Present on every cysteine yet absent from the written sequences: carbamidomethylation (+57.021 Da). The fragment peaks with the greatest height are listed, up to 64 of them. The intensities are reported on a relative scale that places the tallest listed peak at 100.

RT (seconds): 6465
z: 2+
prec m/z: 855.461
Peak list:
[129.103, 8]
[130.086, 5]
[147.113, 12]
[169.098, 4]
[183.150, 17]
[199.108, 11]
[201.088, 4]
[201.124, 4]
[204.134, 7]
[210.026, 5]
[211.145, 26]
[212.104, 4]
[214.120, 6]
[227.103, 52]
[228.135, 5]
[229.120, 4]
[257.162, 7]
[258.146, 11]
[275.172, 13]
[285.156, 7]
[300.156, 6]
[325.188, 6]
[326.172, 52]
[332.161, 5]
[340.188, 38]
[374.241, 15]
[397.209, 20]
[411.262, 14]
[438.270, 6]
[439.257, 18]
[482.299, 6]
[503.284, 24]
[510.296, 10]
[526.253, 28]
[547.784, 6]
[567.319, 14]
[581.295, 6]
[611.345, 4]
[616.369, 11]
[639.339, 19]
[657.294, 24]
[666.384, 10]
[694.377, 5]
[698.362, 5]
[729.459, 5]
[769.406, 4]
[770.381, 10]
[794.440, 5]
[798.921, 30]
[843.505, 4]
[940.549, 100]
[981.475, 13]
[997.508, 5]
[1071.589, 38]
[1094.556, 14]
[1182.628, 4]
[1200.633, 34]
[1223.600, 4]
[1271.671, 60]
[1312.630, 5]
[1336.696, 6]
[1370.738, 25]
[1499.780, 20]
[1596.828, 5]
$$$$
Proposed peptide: IPEVAEMPNLIEVQK
ID confidence: secure
Competing matches: none in contention
Modified residues: none
Monoisotopic mass: 1708.9070 Da
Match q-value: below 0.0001
Residues whose order the peaks leave open: P8-N9
Peak labels:
940.55: y8
1271.67: y11
326.17: PEV internal
227.10: PE internal
340.19: b3
1071.59: y9
1200.63: y10
798.92: y14^2+
526.25: PEVAE internal
211.15: b2
1370.74: y12
657.29: PEVAEM internal
503.28: y4
397.21: PEVA internal
1499.78: y13
639.34: b6
439.26: b4
183.15: a2
374.24: y3
411.26: a4
567.32: PNLIE internal
1094.56: b10
981.48: b9
275.17: y2
147.11: y1
258.15: y2-NH3
616.37: y5
199.11: PE-CO internal
666.38: PNLIEV internal
770.38: b7
510.30: b5
129.10: y1-H2O
257.16: y2-H2O
438.27: PNLI internal
482.30: a5
300.16: EVA internal
325.19: PNL internal
1336.70: b12
729.46: y6
1596.83: y14
228.14: NL internal
130.09: y1-NH3
212.10: PN internal
229.12: EV internal
611.35: a6
201.12: EV-CO internal
1182.63: y10-H2O
201.09: AE internal

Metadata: Proteins were subjected to digestion with trypsin. Data acquired on Q Exactive.